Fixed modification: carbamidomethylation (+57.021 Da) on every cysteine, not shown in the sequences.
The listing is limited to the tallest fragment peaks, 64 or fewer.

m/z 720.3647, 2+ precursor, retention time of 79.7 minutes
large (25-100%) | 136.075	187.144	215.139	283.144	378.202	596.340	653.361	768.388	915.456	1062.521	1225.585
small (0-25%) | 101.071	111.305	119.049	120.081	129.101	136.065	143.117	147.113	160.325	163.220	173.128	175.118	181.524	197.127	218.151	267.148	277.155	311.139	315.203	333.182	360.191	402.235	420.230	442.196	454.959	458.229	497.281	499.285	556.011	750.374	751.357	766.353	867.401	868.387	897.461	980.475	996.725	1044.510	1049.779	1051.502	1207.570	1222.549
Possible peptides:
- TLYFFN(deam)GPPSPAK (high)
Mods: deamidation on N6; Formula: C70H98N14O19; Precursor error: +1.1 ppm; Cleavages seen: 11 of 12; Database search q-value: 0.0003; Order not fixed by the main ion series: T1-L2
Assignments: 187.144: a(2) | 915.456: y(9) | 768.388: y(8) | 653.361: y(7) | 1062.521: y(10) | 215.139: b(2) | 136.075: Imm-Y | 596.340: y(6) | 1225.585: y(11) | 283.144: int(YF-28) | 378.202: b(3) | 315.203: y(3) | 311.139: int(YF) | 120.081: Imm-F | 750.374: y(8)-18 | 1044.510: y(10)-18 | 1207.570: y(11)-18 | 402.235: y(4) | 499.285: y(5) | 751.357: y(8)-17 | 147.113: y(1) | 218.151: y(2) | 458.229: y(9)^2+ | 129.101: y(1)-18 | 360.191: b(3)-18 | 277.155: int(LY) | 197.127: b(2)-18

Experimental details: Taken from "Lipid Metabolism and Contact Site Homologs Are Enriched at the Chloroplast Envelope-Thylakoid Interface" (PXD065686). The sample material stems from Lathyrus oleraceus. The sample was digested using trypsin. MS instrument: Orbitrap Eclipse.